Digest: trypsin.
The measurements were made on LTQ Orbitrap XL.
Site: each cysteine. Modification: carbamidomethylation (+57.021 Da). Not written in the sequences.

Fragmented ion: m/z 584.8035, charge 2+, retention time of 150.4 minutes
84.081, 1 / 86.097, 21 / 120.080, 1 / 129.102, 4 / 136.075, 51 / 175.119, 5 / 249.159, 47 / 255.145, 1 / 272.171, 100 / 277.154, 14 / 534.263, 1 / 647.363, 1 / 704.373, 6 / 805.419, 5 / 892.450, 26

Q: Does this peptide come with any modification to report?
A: No.

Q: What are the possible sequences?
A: YLSTGLFDPR
Conf.: 99%

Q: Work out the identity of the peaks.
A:
272.171: y2
136.075: imm(Y)
249.159: a2
892.450: y8
86.097: imm(L/I)
277.154: b2
704.373: y6
175.119: y1
805.419: y7
534.263: y4
255.145: y2-NH3
120.080: imm(F)

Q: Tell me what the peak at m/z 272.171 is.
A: Peak m/z 272.171 -> y2: the last 2 residues (PR), charge 1+.

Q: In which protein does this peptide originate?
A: Cysteine synthase (cysM, Q88MC0), residues 290 to 299.